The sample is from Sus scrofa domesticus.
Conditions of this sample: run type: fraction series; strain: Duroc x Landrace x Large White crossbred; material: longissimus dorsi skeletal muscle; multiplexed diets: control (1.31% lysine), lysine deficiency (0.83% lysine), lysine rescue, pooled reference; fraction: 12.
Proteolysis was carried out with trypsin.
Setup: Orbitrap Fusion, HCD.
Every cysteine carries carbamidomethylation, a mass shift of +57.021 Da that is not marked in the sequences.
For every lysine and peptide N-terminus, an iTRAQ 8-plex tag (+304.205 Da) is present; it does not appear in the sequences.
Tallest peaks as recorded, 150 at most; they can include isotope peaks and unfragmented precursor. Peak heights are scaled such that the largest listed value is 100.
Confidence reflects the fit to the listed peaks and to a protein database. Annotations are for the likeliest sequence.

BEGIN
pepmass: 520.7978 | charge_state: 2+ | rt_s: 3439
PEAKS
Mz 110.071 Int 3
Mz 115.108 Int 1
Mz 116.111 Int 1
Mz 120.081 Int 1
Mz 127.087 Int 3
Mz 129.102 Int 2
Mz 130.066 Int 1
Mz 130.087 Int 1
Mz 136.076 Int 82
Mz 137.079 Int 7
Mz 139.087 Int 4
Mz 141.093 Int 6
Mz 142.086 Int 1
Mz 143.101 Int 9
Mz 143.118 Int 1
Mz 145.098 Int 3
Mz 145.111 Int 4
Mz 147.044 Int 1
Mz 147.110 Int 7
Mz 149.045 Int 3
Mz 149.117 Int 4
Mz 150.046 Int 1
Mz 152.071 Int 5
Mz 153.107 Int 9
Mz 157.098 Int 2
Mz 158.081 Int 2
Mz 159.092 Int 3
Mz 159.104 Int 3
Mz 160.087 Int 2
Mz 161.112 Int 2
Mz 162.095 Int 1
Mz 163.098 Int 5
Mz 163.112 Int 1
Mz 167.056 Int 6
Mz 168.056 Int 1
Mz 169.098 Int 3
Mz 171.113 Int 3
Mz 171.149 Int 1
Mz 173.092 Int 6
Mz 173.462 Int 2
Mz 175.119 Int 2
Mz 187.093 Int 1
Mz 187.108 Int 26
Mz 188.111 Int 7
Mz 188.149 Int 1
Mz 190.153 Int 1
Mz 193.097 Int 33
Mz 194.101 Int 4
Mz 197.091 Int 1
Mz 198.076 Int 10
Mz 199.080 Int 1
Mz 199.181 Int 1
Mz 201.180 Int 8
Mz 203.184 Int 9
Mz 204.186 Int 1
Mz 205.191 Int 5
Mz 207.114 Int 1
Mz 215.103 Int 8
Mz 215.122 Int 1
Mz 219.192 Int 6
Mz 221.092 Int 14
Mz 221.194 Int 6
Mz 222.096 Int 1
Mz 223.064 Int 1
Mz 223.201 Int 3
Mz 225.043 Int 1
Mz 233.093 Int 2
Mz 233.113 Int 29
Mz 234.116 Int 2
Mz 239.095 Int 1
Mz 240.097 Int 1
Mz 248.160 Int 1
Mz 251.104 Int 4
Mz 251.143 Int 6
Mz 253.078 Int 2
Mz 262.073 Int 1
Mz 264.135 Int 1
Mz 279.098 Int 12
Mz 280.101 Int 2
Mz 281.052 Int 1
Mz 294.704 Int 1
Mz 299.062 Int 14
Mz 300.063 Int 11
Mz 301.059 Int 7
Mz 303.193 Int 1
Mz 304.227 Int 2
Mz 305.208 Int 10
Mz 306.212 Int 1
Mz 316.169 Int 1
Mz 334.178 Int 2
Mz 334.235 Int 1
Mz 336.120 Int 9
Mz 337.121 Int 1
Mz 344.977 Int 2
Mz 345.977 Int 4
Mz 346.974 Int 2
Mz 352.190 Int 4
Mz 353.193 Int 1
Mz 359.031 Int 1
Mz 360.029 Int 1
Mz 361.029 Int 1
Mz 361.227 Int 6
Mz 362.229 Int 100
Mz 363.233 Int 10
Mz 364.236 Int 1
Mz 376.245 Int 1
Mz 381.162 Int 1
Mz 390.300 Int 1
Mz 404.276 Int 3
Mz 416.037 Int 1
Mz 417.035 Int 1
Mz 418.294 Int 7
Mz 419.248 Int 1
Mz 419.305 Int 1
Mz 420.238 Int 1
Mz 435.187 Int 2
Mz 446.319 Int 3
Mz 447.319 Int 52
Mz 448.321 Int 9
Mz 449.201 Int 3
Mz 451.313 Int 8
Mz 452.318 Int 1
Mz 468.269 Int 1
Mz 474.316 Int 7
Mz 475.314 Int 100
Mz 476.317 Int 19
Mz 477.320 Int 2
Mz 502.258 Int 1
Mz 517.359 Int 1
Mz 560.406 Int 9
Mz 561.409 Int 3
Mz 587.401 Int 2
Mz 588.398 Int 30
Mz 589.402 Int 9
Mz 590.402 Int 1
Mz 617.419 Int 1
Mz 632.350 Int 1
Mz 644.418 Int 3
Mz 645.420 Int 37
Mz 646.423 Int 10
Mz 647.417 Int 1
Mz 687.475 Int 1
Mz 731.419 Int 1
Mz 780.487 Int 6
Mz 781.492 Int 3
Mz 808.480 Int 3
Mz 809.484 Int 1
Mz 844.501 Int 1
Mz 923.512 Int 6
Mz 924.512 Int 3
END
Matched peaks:
| m/z | ion |
|---|---|
| 362.229 | b1 |
| 475.314 | b2 |
| 136.076 | imm Y |
| 447.319 | a2 |
| 645.420 | b4 |
| 193.097 | internal GY-CO |
| 588.398 | b3 |
| 233.113 | y2 |
| 476.317 | b2 iso1 |
| 221.092 | internal GY |
| 279.098 | internal YD |
| 646.423 | b4 iso1 |
| 305.208 | whole tag |
| 363.233 | b1 iso1 |
| 560.406 | a3 |
| 448.321 | a2 iso1 |
| 336.120 | internal GYD |
| 589.402 | b3 iso1 |
| 215.103 | y2-H2O |
| 137.079 | imm Y iso1 |
| 923.512 | b6 |
| 780.487 | a5 |
| 251.104 | internal YD-CO |
| 194.101 | internal GY-CO iso1 |
| 171.113 | internal IG |
| 781.492 | a5 iso1 |
| 449.201 | internal IGYD |
| 808.480 | b5 |
| 561.409 | a3 iso1 |
| 924.512 | b6 iso1 |
| 234.116 | y2 iso1 |
| 280.101 | internal YD iso1 |
| 435.187 | y4-H2O |
| 477.320 | b2 iso2 |
| 590.402 | b3 iso2 |
| 115.108 | tag reporter |
| 222.096 | internal GY iso1 |
| 337.121 | internal GYD iso1 |
| 364.236 | b1 iso2 |
| 116.111 | tag reporter |
| 809.484 | b5 iso1 |
| 334.235 | a1 |
| 143.118 | internal IG-CO |
| 306.212 | whole tag iso1 |
ID: GIIGYDV
Match probability: 0.90
Monoisotopic mass: 1039.5857 Da
Error: -4.4 ppm
Share of listed intensity explained: 66%
Bond coverage: 6 of 6
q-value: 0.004
Measured neutral mass: 1039.581 Da